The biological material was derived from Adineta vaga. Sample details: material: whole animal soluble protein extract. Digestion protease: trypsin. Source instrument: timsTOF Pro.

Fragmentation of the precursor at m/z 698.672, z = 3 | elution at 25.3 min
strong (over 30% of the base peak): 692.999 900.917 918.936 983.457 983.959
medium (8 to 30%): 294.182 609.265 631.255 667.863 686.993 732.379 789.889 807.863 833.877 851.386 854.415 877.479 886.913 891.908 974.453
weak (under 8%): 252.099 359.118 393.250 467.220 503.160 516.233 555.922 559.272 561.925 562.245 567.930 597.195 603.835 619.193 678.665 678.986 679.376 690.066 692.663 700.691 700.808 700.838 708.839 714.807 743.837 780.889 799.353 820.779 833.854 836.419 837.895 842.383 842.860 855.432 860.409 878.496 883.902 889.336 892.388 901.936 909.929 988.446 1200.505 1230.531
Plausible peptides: {"KEEDEEETARPTAQSVFK": "95%"}
Molecular formula: C88H140N24O35
Calculated monoisotopic mass: 2092.9913 Da
Intensity explained: 75%
Backbone bonds with an ion: 13 of 17
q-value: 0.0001
Precursor neutral mass: 2092.994 Da
Order not shown by the fragments: D4-E5, T8-R10, P11-T12
Annotation: 294.182 y2, 393.250 y3, 503.160 int EEDE, 609.265 b10(2+), 631.255 b5, 667.863 y12(2+), 679.376 y6, 692.663 prec-H2O(3+), 692.999 prec-NH3(3+), 732.379 y13(2+), 743.837 b13(2+), 799.353 b14-NH3(2+), 807.863 b14(2+), 842.383 b15-H2O(2+), 842.860 b15-NH3(2+), 851.386 b15(2+), 854.415 y15(2+), 877.479 y8, 889.336 b7, 891.908 b16-H2O(2+), 900.917 b16(2+), 909.929 y16-H2O(2+), 918.936 y16(2+), 974.453 b17(2+), 983.457 y17(2+), 983.959 y17(2+) M+1, 1200.505 b10-NH3